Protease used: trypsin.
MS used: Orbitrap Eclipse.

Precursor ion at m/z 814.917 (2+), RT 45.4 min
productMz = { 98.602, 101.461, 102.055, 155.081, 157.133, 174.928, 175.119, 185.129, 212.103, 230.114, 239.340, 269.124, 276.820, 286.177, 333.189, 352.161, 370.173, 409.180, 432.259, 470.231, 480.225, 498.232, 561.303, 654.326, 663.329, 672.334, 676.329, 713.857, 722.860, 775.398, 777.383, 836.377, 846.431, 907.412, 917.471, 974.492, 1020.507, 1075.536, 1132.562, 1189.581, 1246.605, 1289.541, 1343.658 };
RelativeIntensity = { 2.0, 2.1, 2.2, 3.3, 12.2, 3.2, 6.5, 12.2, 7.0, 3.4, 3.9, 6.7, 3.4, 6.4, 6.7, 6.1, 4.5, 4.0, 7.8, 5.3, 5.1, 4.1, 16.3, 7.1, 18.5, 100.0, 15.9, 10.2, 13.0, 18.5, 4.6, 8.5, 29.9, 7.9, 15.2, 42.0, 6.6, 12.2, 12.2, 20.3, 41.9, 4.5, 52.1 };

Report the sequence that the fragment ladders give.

With a charge of 2+, the precursor at m/z 814.917 amounts to 1627.819 Da as a neutral molecule.

In the y series, reading runs from the C-terminus and begins at water plus a proton (19.018):
y1 175.119: +156.101 = R
y3 333.189: +158.070 = a gap (could be A + S, or G + T, in either order)
y4 432.259: +99.070 = V
y5 561.303: +129.044 = E
y6 676.329: +115.026 = D
y7 775.398: +99.069 = V
y8 846.431: +71.033 = A
y9 917.471: +71.040 = A
y10 974.492: +57.021 = G
y11 1075.536: +101.044 = T
y12 1132.562: +57.026 = G
y13 1189.581: +57.019 = G
y14 1246.605: +57.024 = G
y15 1343.658: +97.053 = P
Delta mass, final y ion to intact peptide (MH+): 285.17 = a gap that this step does not resolve

Here is the b series, read from the N-terminus and starting from a proton (1.007):
b2 185.129: +184.122 = a gap (could be A + L/I, in either order)
b3 286.177: +101.048 = T

Reading, N- to C-terminus: {184.122}TPGGGTGAAVDEV{158.070}R (unresolved stretches are given as masses).

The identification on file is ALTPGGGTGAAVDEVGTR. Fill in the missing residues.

The gap of 184.122 is AL, calculated 184.121.
The gap of 158.070 is GT, calculated 158.069.
Whole peptide: calculated 1627.817 Da, measured 1627.819.

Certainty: 99%
Fragment assignments:
102.06: Imm-E
155.08: internal PG
157.13: a2+
175.12: y1+
185.13: b2+
212.10: internal PGG
230.11: internal TGA
269.12: internal PGGG
286.18: b3+
333.19: y3+
370.17: internal PGGGT
432.26: y4+
561.30: y5+
663.33: y15-H2O++
672.33: y15++
676.33: y6+
713.86: y16-H2O++
722.86: y16++
775.40: y7+
846.43: y8+
917.47: y9+
974.49: y10+
1075.54: y11+
1132.56: y12+
1189.58: y13+
1246.61: y14+
1343.66: y15+